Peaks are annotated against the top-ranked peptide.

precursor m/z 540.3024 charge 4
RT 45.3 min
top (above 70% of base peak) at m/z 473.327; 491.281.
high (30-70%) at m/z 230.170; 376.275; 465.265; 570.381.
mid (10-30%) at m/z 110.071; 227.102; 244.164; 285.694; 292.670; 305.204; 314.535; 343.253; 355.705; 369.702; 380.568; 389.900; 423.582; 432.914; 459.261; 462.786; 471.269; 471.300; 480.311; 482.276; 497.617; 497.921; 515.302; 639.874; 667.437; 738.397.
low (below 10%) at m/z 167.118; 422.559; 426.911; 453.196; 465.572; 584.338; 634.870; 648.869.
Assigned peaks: cleaved tag = 230.170 | y3 2+ = 285.694 | b3-H3PO4 2+ = 292.670 | y1 = 376.275 | b6 3+ = 422.559 | internal-PEEP = 453.196 | b7 3+ = 465.572 | b4-H3PO4 2+ = 471.300 | y2 = 473.327 | b8 3+ = 497.921 | y3 = 570.381 | b3-H3PO4 = 584.338 | b7-H3PO4 2+ = 648.869 | y4 = 667.437
Possible peptides:
1) (tmt)-RES(ph)K(tmt)PEEPPPPK(tmt) - high, 99%
Chemical formula: C85[13C]12H160N20[15N]3O29P; Calculated monoisotopic mass: 2157.1804 Da; Intensity explained: 41%; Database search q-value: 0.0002; Stretches of unproven order: R1-E6

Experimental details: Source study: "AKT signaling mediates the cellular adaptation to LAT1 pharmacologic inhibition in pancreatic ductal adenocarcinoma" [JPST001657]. The biological source of the sample is Homo sapiens. Protein cleavage by trypsin. Instrument: Q Exactive.